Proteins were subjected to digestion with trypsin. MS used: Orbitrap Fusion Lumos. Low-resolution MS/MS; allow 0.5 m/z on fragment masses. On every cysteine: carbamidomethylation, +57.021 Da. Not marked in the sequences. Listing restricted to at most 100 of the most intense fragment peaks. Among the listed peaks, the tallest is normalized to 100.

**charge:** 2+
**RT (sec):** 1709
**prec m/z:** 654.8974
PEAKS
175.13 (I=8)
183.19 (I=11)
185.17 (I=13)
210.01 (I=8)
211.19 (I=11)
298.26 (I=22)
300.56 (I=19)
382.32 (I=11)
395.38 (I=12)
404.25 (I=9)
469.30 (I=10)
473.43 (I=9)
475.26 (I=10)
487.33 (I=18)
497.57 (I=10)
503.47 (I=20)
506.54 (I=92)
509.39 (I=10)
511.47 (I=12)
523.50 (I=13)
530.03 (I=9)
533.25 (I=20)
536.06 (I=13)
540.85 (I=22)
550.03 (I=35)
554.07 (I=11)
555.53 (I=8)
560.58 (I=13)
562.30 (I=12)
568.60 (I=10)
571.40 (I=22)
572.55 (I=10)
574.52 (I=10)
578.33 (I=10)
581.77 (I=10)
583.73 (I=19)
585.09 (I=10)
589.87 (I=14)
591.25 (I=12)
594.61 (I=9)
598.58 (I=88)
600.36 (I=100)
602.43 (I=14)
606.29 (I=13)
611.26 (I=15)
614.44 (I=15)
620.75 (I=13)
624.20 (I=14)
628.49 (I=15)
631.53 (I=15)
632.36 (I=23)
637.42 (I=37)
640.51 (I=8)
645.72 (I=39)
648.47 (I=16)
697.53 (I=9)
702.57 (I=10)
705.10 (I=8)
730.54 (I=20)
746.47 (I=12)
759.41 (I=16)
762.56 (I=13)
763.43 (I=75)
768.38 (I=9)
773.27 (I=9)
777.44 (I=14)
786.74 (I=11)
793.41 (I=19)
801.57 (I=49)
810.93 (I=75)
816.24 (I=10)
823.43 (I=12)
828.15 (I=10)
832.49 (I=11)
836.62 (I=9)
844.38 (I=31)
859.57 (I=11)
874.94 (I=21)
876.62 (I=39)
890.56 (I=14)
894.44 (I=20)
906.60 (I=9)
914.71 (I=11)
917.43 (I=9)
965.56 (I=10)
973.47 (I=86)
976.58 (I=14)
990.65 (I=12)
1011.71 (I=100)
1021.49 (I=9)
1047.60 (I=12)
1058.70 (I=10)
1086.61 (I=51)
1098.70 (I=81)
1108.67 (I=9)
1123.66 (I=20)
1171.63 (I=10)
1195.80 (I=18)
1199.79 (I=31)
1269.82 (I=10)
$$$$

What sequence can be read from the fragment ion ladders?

The precursor ion at m/z 654.8974 carries charge 2+, so its neutral mass is 1307.780 Da.

y series (read from the C-terminus; start 19.018, water plus a proton):
y? 404.25: +385.23 = unidentified residues
y? 503.47: +99.22 = V
y? 631.53: +128.06 = K/Q
y? 730.54: +99.01 = V
y? 801.57: +71.03 = A
y? 914.71: +113.14 = L/I
y? 1011.71: +97.00 = P
y? 1098.70: +86.99 = S
y? 1195.80: +97.10 = P
Step from the final y ion to the whole peptide (MH+): 112.99 = L/I

From a start of one proton (1.007), the b ions read from the N-terminal end:
b2 211.19: +210.18 = possibly L/I + P
b3 298.26: +87.07 = S
b4 395.38: +97.12 = P

What the steps support is LPSPLAV(K/Q)V<gap 385.23>; they leave the rest open. Read L as L or I.

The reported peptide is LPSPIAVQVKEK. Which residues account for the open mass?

385.23 Da is KEK, whose residues add up to 385.233.
Its calculated mass is 1307.781 Da, and the precursor gives 1307.780.

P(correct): 0.99
Peak annotations:
| m/z | ion |
|---|---|
| 404.25 | y3 |
| 503.47 | y4 |
| 631.53 | y5 |
| 730.54 | y6 |
| 801.57 | y7 |
| 914.71 | y8 |
| 1011.71 | y9 |
| 506.54 | y9 2+ |
| 1098.70 | y10 |
| 550.03 | y10 2+ |
| 1195.80 | y11 |
| 598.58 | y11 2+ |
| 211.19 | b2 |
| 298.26 | b3 |
| 395.38 | b4 |
| 614.44 | y5-NH3 |
| 183.19 | a2 |
| 645.72 | prec-H2O 2+ |